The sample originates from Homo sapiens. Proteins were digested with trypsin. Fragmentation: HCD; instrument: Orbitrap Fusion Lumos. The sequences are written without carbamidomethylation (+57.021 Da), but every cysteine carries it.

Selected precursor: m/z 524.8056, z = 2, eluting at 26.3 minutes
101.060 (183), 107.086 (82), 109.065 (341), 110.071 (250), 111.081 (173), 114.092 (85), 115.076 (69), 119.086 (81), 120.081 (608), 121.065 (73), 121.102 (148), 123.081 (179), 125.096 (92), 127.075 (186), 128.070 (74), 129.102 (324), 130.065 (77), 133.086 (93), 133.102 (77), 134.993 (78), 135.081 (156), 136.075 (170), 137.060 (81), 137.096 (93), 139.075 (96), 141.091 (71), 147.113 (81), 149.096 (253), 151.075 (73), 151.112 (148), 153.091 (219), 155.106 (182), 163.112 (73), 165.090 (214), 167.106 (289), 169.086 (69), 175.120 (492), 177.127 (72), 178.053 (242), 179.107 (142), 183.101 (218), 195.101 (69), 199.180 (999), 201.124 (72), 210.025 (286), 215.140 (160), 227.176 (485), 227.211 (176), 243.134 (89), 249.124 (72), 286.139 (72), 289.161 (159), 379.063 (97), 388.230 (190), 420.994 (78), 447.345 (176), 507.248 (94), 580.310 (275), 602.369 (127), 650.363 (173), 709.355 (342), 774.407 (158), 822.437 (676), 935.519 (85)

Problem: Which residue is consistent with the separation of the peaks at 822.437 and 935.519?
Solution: Gap 113.082: leucine or isoleucine (L/I), residue mass 113.084.

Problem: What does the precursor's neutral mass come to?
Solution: 1047.597 Da, found by subtracting 1.00728 from the m/z and multiplying the difference by 2.

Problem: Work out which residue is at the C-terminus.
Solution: R (arginine).

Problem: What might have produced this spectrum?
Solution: LLLEEIYR
Conf.: confident

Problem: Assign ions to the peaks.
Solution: imm. Y = 136.08, y(1) = 175.12, a(2) = 199.18, b(2) = 227.18, y(4) = 580.31, y(5) = 709.36, y(6) = 822.44, y(7) = 935.52

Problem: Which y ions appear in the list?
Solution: y1, y4, y5, y6 and y7.